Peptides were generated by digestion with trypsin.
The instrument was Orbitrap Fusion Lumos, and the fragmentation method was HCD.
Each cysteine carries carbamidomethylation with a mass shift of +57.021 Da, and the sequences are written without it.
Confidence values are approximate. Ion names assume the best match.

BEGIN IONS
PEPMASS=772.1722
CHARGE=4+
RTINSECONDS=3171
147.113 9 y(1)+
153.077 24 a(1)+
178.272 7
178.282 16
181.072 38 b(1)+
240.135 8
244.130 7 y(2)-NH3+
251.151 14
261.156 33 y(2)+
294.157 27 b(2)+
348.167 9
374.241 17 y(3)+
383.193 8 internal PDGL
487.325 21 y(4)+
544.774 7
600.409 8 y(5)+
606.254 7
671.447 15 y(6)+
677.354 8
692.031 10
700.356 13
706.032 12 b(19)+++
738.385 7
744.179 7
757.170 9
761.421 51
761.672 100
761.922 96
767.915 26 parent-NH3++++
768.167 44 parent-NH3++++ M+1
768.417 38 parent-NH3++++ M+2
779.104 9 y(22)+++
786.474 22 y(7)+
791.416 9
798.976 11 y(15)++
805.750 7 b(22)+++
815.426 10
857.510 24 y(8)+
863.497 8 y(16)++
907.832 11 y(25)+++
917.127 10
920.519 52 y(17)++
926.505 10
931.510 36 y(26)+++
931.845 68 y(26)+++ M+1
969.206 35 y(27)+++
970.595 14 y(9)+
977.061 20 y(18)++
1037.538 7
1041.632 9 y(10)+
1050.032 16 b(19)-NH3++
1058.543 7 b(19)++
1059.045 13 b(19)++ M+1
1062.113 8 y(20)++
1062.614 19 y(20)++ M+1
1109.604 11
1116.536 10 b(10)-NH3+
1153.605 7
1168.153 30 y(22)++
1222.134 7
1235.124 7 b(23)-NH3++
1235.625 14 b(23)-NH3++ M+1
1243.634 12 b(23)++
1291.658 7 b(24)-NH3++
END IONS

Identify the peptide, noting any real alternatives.
(carb)-HLAEEKPDGLINEATRQVALADAILINK (very likely)